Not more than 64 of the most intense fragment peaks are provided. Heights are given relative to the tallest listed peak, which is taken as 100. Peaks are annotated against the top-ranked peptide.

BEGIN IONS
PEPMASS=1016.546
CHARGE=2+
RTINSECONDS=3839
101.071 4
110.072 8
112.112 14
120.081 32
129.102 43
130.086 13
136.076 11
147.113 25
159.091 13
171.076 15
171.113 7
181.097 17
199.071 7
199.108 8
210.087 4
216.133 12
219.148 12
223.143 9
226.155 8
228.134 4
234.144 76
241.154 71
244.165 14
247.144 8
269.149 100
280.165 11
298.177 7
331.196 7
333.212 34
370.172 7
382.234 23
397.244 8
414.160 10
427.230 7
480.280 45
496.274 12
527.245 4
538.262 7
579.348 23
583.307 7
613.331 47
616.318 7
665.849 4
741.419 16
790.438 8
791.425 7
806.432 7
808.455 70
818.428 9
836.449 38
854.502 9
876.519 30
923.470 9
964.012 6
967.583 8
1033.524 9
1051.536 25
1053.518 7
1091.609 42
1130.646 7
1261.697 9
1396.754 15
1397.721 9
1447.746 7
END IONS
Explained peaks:
147.11 y1
234.14 y2
333.21 y3
480.28 y4
579.35 y5
876.52 y8
1091.61 y10
269.15 b2
382.23 b3
496.27 b4
583.31 b5
129.10 y1-H2O
130.09 y1-NH3
216.13 y2-H2O
923.47 b8-H2O
241.15 a2
171.11 int(PT-CO)
181.10 int(PT-H2O)
199.11 int(PT)
219.15 int(VF-CO)
228.13 int(LN)
247.14 int(VF)
280.17 int(PTV-H2O)
298.18 int(PTV)
397.24 int(PTVV)
101.07 immonium Q
120.08 immonium F
Proposed peptide: [Delta:H(2)C(2)]-ELLNSMNISQPTVVFVSK
Assignment confidence: fairly high
Intensity explained: 60%

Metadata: Digestion was done with trypsin. The mass spectrometer used was Q Exactive, with HCD as the fragmentation method.